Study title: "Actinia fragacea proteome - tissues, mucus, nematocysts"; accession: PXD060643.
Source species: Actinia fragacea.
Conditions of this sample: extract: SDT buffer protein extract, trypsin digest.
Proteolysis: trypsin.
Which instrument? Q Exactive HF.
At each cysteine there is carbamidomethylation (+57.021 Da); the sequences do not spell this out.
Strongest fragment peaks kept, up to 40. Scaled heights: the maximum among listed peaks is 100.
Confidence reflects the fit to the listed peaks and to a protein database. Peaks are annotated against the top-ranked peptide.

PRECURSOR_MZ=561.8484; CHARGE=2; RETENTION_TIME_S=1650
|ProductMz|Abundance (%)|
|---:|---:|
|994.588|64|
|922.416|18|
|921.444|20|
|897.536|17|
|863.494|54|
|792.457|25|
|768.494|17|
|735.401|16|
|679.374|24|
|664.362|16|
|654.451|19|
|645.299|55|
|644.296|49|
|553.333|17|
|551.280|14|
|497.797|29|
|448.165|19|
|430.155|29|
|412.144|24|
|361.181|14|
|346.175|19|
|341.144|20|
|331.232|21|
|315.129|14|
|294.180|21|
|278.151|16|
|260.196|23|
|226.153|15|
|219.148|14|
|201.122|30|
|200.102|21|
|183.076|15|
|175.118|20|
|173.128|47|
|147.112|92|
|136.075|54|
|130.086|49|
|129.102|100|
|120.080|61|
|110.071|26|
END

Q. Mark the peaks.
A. [(147.112, "y1 +K"), (260.196, "y2 +I"), (331.232, "y3 +A"), (654.451, "y6 +PLI"), (768.494, "y7 +N"), (897.536, "y8 +E"), (994.588, "y9 +P"), (497.797, "y9^2+"), (226.153, "b2 +KP"), (679.374, "b6"), (792.457, "b7 +I"), (863.494, "b8 +A"), (129.102, "y1-H2O"), (130.086, "y1-NH3"), (553.333, "prec-NH3^2+"), (341.144, "int. PEN"), (551.280, "int. PENPL"), (664.362, "int. PENPLI")]

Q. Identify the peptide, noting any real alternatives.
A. KPENPLIAIK, 0.99

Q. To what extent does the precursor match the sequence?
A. Theoretical m/z 561.8477; mass error +1.2 ppm.

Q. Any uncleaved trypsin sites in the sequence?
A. No.